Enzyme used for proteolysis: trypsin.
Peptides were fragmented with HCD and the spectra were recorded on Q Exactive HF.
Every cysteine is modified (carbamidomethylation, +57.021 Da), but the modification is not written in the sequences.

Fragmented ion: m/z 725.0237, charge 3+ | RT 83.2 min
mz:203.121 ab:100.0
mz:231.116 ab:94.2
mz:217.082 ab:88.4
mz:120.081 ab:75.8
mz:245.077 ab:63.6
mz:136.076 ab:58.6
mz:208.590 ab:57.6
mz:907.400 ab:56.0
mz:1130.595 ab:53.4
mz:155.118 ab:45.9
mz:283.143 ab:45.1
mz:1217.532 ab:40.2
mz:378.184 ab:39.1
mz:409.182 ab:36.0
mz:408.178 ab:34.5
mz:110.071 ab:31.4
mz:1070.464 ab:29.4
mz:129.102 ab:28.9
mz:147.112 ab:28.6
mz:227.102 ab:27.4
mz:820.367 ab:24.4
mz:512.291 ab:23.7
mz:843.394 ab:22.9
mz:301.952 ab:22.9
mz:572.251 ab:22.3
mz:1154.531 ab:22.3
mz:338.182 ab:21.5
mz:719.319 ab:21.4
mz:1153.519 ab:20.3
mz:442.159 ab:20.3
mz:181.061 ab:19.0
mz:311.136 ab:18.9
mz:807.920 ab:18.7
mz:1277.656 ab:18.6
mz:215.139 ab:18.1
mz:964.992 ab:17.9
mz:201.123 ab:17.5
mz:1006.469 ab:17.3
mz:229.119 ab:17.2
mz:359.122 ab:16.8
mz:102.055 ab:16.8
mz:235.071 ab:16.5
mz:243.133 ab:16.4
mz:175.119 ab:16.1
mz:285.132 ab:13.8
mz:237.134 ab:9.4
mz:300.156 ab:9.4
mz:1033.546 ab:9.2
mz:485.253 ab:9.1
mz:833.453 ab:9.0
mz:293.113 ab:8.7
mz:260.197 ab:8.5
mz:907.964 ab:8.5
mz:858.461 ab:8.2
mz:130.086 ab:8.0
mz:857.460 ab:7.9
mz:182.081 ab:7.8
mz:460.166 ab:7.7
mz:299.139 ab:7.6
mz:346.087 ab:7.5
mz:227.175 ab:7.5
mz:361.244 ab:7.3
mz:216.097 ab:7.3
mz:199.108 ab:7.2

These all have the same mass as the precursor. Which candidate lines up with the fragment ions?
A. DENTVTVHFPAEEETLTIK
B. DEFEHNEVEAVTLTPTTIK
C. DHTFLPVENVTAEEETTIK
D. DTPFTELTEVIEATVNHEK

A - DENTVTVHFPAEEETLTIK. Number of matched b and y ions: 14 for A, 5 for B, 3 for C and 2 for D.

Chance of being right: 99%
Peak identities: E immonium (102.055), H immonium (110.071), F immonium (120.081), y1-H2O (129.102), y1-NH3 (130.086), y1 (147.112), a2 (217.082), b2 (245.077), y2 (260.197), TVH internal (338.182), b3 (359.122), y3 (361.244), b4-H2O (442.159), b4 (460.166), TVHF internal (485.253), y14++ (807.920), y7 (833.453), y15++ (857.460), y16++ (907.964), y17++ (964.992), y9 (1033.546), y10 (1130.595), y11 (1277.656)